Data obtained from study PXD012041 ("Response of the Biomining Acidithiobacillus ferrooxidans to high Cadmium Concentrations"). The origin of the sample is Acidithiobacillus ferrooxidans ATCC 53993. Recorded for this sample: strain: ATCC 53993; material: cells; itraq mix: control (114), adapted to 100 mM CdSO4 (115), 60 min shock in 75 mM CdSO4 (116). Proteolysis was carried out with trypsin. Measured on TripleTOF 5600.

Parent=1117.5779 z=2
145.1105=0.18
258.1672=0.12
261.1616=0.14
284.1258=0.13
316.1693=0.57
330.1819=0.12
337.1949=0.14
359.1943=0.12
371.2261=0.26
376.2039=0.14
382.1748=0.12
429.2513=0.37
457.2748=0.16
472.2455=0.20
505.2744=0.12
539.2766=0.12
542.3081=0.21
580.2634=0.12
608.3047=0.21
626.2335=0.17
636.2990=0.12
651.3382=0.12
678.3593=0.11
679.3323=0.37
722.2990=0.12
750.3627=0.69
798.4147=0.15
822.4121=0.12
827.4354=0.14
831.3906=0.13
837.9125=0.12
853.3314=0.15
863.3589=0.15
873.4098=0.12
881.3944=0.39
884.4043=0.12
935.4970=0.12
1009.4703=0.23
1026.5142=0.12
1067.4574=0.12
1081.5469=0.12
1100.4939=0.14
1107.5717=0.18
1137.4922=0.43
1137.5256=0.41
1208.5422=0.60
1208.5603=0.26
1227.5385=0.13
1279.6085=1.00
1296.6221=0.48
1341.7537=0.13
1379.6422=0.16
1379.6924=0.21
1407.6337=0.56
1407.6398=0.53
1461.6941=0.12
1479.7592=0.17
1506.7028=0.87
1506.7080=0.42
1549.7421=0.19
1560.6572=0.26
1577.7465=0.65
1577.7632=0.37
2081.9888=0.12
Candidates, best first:
  [+144.1021]-YYHAAMQQAAQVAPAFLLP, probability 99%
Mods: an iTRAQ 4-plex tag on the N-terminus
Calculated monoisotopic mass: 2233.1476 Da
Error: -2.8 ppm
Backbone bonds with an ion: 12 of 18
Observed mass: 2233.141 Da
Order not fixed by the main ion series: Y1-H3, A15-P19
Assigned peaks:
145.1105=0.18 whole tag
258.1672=0.12 ?
261.1616=0.14 ?
284.1258=0.13 ?
316.1693=0.57 ?
330.1819=0.12 ?
337.1949=0.14 ?
359.1943=0.12 ?
371.2261=0.26 ?
376.2039=0.14 ?
382.1748=0.12 ?
429.2513=0.37 int. PAFL
457.2748=0.16 ?
472.2455=0.20 ?
505.2744=0.12 ?
539.2766=0.12 ?
542.3081=0.21 ?
580.2634=0.12 ?
608.3047=0.21 b3
626.2335=0.17 ?
636.2990=0.12 ?
651.3382=0.12 a4
678.3593=0.11 ?
679.3323=0.37 b4
722.2990=0.12 ?
750.3627=0.69 b5
798.4147=0.15 ?
822.4121=0.12 ?
827.4354=0.14 ?
831.3906=0.13 ?
837.9125=0.12 b14++
853.3314=0.15 ?
863.3589=0.15 ?
873.4098=0.12 ?
881.3944=0.39 b6
884.4043=0.12 ?
935.4970=0.12 ?
1009.4703=0.23 b7
1026.5142=0.12 ?
1067.4574=0.12 ?
1081.5469=0.12 ?
1100.4939=0.14 ?
1107.5717=0.18 ?
1137.4922=0.43 ?
1137.5256=0.41 b8
1208.5422=0.60 ?
1208.5603=0.26 b9
1227.5385=0.13 ?
1279.6085=1.00 b10
1296.6221=0.48 ?
1341.7537=0.13 ?
1379.6422=0.16 ?
1379.6924=0.21 ?
1407.6337=0.56 ?
1407.6398=0.53 b11
1461.6941=0.12 ?
1479.7592=0.17 ?
1506.7028=0.87 ?
1506.7080=0.42 b12
1549.7421=0.19 ?
1560.6572=0.26 ?
1577.7465=0.65 ?
1577.7632=0.37 b13
2081.9888=0.12 ?